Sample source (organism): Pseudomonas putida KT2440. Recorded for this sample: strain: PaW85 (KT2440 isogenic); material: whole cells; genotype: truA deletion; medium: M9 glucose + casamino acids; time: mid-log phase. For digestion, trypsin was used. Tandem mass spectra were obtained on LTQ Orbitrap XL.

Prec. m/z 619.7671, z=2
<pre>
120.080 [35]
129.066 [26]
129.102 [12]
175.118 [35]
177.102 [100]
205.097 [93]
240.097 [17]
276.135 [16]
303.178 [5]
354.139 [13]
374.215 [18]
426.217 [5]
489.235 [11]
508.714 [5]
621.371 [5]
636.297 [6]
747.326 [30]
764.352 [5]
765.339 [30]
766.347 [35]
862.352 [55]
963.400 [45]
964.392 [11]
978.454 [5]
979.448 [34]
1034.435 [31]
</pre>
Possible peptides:
#1 GFATDEEDAQR [0.99]
Monoisotopic mass: 1237.5211 Da; Precursor error: -1.2 ppm; Share of listed intensity explained: 68%; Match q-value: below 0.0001; Source protein: Exodeoxyribonuclease III / apurinic/apyrimidinic endodeoxyribonuclease VI (xthA, Q88IV9); Observed mass: 1237.520 Da
Marked peaks: 177.10 = a(2) | 205.10 = b(2) | 862.35 = y(7) | 963.40 = y(8) | 120.08 = Imm-F | 175.12 = y(1) | 1034.44 = y(9) | 747.33 = y(6) | 374.22 = y(3) | 276.14 = b(3) | 508.71 = y(9)-H2O^2 | 303.18 = y(2)